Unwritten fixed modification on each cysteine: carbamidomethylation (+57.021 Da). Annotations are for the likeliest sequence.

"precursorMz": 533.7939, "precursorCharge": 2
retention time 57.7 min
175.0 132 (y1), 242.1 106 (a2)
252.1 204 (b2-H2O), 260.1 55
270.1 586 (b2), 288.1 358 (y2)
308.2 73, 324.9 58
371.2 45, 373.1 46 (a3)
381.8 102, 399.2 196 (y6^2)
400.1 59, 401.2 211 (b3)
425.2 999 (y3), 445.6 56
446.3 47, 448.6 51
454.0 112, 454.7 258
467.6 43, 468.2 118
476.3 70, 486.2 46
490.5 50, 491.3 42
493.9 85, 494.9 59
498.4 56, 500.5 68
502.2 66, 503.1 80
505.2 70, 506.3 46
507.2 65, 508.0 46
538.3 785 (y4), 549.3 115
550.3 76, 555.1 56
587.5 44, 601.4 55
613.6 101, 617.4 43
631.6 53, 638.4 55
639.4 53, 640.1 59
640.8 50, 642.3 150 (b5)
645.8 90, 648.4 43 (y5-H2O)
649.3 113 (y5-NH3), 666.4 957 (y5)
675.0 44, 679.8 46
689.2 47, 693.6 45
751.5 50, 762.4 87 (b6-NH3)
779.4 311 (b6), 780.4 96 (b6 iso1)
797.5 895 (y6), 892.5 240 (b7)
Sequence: [+27.9949]-LQMQLHLR
Reliability: 85%
Other contenders: none close
Calculated mass: 1065.5753 Da
Mass error: -2.0 ppm
Matched intensity: 68%
Bonds covered: 6 of 7
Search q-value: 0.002
From protein: SRC kinase signaling inhibitor 1 (Srcin1, Q9QWI6)
Residues: 715-722
Precursor neutral mass: 1065.573 Da

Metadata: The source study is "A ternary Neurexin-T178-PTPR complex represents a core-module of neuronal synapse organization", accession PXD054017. Species in the dataset: Mus musculus and Rattus norvegicus. Multi-epitope affinity purifications with many antibodies against synaptic proteins, using solubilized mouse brain membranes, were analysed by label-free MS to map trans-synaptic protein networks; IgG and target-knockout APs serve as negative controls. Knockdown of the tetraspanin T178B in cultured neurons tested its role in the Neurexin-T178-PTPR core module. Recorded for this sample: material: brain membrane fraction; treatment: affinity purification with anti-NRX1A; method: Orbitrap Elite, CID top10. Protease for the digest: trypsin. Tandem mass spectra were obtained by CID. The fragment scans are low resolution (about ±0.5 m/z).